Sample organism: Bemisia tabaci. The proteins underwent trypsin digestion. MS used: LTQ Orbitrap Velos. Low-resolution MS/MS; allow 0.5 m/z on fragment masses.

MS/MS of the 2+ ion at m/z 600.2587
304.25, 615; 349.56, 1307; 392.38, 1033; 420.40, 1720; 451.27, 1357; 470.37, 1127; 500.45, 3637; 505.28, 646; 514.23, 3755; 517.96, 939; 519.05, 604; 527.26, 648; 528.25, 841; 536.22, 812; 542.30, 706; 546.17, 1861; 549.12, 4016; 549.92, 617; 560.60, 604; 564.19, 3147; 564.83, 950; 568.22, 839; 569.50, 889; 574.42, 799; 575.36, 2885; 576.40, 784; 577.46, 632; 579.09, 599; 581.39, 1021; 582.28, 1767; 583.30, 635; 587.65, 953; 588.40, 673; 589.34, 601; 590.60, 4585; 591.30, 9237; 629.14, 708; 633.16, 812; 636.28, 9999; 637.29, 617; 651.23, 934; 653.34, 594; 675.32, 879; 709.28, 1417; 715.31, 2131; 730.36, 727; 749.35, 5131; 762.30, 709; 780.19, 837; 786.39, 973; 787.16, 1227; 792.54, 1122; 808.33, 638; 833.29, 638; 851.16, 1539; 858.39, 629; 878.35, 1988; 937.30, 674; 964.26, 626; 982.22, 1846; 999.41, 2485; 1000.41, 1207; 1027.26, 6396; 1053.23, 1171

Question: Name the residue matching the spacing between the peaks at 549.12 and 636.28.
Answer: Gap 87.16: serine (S), residue mass 87.03.

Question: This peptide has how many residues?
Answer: Residue count: 11.

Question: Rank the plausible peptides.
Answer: ATC[Methylthio]ELSEAMAK (confidence 99%)

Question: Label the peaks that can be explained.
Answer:
* 636.28 = y6
* 591.30 = p-H2O++
* 1027.26 = y9
* 749.35 = y7
* 549.12 = y5
* 514.23 = y9++
* 564.19 = b5
* 878.35 = y8
* 546.17 = b5-H2O
* 982.22 = b9
* 420.40 = y4
* 851.16 = b8
* 451.27 = b4
* 1053.23 = b10
* 564.83 = y10++
* 651.23 = b6
* 780.19 = b7
* 633.16 = b6-H2O
* 762.30 = b7-H2O
* 833.29 = b8-H2O
* 964.26 = b9-H2O
* 637.29 = y6 isotope

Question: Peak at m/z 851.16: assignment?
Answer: m/z 851.16 represents b8, namely the first 8 residues (ATCELSEA), charge 1+.

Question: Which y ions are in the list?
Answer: y4, y5, y6, y7, y8, y9 and y10.

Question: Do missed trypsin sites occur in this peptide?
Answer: None were missed.

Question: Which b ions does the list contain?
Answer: b4, b5, b6, b7, b8, b9 and b10.